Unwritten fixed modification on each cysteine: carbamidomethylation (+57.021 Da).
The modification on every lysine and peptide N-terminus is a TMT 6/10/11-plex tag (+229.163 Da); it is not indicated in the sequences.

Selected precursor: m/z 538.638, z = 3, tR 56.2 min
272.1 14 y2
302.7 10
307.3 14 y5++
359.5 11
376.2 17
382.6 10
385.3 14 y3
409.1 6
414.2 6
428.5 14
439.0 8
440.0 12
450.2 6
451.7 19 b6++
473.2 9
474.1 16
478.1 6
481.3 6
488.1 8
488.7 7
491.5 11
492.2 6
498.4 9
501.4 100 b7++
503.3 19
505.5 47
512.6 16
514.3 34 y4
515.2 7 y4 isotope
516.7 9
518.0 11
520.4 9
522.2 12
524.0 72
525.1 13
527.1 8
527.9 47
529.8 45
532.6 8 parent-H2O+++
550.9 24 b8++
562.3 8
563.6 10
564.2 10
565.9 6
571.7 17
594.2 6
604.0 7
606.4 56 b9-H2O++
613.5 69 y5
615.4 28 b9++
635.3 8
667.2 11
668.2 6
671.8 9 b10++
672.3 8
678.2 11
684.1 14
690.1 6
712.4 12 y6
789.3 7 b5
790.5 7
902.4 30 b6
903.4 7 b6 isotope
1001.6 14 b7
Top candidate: VTDEDLVVEIPR (0.99)
Mods: only the fixed ones
Calculated mass: 1612.8875 Da
Share of listed intensity explained: 43%
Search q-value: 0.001
Organism: Escherichia coli
Precursor neutral mass: 1612.892 Da

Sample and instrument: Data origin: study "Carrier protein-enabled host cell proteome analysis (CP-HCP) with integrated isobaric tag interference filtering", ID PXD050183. Derived from Escherichia coli. The sample: strain: DH5-alpha; material: cell lysate digest; medium: LB broth. Proteolytic enzyme: trypsin. MS2 spectra: CID, acquired on Orbitrap Fusion. Fragment masses are of low resolution, good to about 0.5 m/z.